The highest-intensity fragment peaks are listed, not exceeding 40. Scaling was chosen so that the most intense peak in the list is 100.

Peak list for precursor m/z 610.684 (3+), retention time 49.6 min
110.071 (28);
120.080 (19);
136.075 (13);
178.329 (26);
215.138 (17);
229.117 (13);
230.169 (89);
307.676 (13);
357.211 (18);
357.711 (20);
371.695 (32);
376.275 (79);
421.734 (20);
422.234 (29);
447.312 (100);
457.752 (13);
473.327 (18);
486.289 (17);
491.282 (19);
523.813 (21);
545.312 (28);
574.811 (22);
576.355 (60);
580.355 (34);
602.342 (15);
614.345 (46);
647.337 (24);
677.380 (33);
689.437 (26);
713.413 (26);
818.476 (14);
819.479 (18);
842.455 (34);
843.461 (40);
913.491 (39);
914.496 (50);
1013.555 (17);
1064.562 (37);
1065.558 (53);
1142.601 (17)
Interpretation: (+229.16)-QQQVEAVELEAK(+229.16) (prob. 99%)
Modifications: a TMT 6/10/11-plex tag on the N-terminus and a TMT 6/10/11-plex tag on K12 | Formula: C74[13C]8H138N18[15N]2O26 | Theoretical neutral mass: 1829.0300 Da | Precursor neutral mass: 1829.030 Da | Order taken from the database: Q1-Q2
Annotated peaks: 230.17: tag ion, 376.28: y1, 447.31: y2, 486.29: b2, 576.36: y3, 614.35: b3, 689.44: y4, 713.41: b4, 818.48: y5, 842.46: b5, 913.49: b6

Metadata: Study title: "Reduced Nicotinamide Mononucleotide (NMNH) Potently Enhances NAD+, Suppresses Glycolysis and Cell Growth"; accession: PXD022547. The sample derives from Homo sapiens. Digest: trypsin. The mass spectrometer used was Orbitrap Fusion Lumos, with HCD as the fragmentation method.